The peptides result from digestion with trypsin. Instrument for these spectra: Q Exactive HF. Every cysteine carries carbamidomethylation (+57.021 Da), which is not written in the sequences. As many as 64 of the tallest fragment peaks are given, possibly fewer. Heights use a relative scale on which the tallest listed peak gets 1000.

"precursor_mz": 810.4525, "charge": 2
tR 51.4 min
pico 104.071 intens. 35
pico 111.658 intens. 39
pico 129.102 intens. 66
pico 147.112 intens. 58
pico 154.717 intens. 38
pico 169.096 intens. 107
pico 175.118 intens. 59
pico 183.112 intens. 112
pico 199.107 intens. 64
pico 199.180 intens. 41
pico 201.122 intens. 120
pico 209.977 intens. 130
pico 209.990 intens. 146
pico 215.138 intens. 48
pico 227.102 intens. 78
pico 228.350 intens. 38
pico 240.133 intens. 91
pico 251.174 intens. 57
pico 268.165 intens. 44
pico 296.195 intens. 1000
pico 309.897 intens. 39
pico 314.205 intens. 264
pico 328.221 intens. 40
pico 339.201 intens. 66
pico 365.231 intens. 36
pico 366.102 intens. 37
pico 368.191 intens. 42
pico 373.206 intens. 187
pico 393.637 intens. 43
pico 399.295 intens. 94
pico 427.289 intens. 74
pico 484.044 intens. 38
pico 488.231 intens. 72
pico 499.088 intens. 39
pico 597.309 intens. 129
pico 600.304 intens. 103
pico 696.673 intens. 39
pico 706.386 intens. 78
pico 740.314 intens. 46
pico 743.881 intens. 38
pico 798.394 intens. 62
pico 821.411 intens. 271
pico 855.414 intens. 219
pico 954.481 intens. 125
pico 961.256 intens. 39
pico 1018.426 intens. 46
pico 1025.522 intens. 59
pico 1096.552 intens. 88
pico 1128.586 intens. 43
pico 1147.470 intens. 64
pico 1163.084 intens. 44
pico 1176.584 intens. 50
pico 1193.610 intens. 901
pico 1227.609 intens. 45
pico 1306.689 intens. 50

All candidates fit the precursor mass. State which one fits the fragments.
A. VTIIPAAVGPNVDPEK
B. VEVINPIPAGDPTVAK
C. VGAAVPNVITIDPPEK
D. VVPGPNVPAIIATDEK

It's A: VTIIPAAVGPNVDPEK.

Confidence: secure
Peak labels:
  147.11 y_1
  373.21 y_3
  488.23 y_4
  798.39 y_7
  855.41 y_8
  954.48 y_9
  1025.52 y_10
  1096.55 y_11
  1193.61 y_12
  597.31 y_12^2
  1306.69 y_13
  201.12 b_2
  314.21 b_3
  427.29 b_4
  129.10 y_1-H2O
  1176.58 y_12-NH3
  183.11 b_2-H2O
  296.20 b_3-H2O
  399.30 a_4
  169.10 PA internal
  199.11 PE-CO internal
  215.14 TI internal
  227.10 PE internal
  240.13 PAA internal
  328.22 TII internal
  339.20 PAAV internal
  368.19 VGPN internal